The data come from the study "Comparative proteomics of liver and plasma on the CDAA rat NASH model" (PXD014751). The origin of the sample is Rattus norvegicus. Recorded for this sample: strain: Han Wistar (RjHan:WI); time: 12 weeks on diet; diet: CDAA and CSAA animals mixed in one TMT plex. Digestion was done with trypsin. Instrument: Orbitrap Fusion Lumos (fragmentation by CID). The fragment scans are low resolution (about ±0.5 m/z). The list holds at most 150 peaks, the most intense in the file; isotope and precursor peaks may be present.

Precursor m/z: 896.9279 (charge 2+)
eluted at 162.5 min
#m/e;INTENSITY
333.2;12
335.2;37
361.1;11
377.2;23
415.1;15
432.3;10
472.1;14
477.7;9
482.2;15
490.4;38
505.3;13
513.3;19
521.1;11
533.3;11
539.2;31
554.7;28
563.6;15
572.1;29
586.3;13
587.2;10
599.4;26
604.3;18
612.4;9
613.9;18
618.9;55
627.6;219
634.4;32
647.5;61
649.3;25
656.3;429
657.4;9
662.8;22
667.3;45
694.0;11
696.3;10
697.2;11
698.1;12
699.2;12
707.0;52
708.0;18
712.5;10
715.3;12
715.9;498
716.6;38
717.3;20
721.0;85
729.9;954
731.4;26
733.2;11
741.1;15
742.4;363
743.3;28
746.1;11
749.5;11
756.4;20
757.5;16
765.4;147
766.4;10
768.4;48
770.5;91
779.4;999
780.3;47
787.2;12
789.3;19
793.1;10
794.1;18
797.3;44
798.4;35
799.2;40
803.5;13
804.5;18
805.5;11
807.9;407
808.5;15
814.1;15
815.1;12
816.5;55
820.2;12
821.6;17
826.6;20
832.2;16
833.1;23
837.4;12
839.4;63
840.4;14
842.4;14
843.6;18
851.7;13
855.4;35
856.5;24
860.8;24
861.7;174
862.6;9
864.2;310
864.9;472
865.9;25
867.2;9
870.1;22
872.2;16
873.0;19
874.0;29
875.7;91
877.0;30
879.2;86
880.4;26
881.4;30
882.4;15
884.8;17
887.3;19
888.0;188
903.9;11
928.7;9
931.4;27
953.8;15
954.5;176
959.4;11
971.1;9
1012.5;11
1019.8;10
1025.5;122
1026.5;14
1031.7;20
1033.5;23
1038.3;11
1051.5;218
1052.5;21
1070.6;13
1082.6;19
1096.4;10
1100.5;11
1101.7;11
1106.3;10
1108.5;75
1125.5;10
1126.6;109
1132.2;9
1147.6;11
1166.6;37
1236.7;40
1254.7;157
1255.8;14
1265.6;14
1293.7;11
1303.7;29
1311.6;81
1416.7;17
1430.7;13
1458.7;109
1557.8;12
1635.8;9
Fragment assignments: 335.2 is y3, 539.2 is y5, 667.3 is y6, 768.4 is y7, 839.4 is y8, 1051.5 is y10, 1166.6 is y11, 1303.7 is y12, 377.2 is b1, 490.4 is b2, 742.4 is b4, 954.5 is b6, 1025.5 is b7, 1126.6 is b8, 1254.7 is b9, 1311.6 is b10, 656.3 is b10(2+), 1458.7 is b11, 729.9 is b11(2+), 779.4 is b12(2+), 807.9 is b13(2+), 649.3 is y6-H2O, 1033.5 is y10-H2O, 1108.5 is b8-H2O, 1236.7 is b9-H2O, 721.0 is b11-H2O(2+), 770.5 is b12-H2O(2+), 599.4 is a3, 888.0 is parent-H2O(2+), 743.3 is b4+i, 840.4 is y8+i, 1026.5 is b7+i, 1052.5 is y10+i, 1255.8 is b9+i
Assignment: [TMT6plex]-FLHDPDATQGFVGC[Carbamidomethyl]
ID confidence: high
Runners-up: none found
Chemical formula: C77[13C]4H118N19[15N]O24S; Calculated monoisotopic mass: 1791.8453 Da; Precursor error: -2.3 ppm; Species: Rattus norvegicus; Cleavage: one end was not made by the enzyme; Order not fixed by the main ion series: P5-D6